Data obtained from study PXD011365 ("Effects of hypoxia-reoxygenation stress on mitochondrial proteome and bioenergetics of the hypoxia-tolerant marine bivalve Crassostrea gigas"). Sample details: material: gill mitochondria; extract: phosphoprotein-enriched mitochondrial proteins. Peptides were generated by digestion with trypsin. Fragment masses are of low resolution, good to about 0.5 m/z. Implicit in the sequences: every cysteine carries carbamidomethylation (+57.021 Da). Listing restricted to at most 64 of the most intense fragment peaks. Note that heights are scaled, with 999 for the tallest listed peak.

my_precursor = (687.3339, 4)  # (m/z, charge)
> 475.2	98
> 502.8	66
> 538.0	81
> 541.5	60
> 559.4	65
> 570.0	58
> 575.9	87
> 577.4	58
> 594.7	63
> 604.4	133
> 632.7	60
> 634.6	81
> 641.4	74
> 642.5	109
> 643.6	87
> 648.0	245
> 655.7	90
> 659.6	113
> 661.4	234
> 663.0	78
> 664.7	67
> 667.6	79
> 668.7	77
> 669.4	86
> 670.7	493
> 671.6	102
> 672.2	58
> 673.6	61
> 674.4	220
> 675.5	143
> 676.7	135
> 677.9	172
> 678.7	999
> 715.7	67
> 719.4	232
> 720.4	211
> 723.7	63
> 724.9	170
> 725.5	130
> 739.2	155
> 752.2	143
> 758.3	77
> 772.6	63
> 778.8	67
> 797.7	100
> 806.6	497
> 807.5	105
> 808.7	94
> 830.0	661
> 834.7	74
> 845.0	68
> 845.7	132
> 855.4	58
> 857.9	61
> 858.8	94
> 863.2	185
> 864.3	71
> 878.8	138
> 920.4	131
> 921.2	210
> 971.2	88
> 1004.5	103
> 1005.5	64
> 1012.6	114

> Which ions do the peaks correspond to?
y4 475.2
y5 +E 604.4
y6 +D 719.4
b15^2+ 863.2
b17^2+ +DT 971.2
y9-H2O 1004.5
b14^2+ or y7 806.6
y9-H2O 13C 1005.5

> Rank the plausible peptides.
EAAKDFKGEVLFIYLDTSDEDNAR, high